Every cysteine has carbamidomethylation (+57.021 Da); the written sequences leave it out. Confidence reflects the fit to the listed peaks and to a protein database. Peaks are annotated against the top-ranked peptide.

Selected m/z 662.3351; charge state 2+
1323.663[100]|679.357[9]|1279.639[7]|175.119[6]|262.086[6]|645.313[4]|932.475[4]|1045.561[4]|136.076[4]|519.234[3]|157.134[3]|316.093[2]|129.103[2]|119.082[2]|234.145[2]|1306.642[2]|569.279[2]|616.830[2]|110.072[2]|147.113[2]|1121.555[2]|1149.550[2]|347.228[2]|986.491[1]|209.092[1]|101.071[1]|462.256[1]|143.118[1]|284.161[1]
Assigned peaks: [(175.12, "y1"), (679.36, "y5"), (262.09, "b2"), (645.31, "b5"), (986.49, "b8"), (1149.55, "b9"), (932.48, "y7-NH3"), (1045.56, "y8-NH3"), (1121.56, "a9"), (1323.66, "prec"), (136.08, "Imm-Y")]
Sequence: TCINRPPFYR
Confidence: high
Close rivals: n/a
Modifications: only the fixed ones; Formula: C59H90N18O15S; Monoisotopic mass: 1322.6554 Da; Mass error: +0.2 ppm; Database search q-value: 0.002; Cleavage: one end was not made by the enzyme; Residues the ladder does not order: T1-C2, I3-R5, P6-F8

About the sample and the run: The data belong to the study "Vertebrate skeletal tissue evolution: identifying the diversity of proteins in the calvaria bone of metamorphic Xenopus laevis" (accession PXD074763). Sample: Xenopus laevis. The peptides result from digestion with trypsin. What were the spectra measured on? Q Exactive HF-X. Charge deconvolution was applied to those fragments whose charge was readable.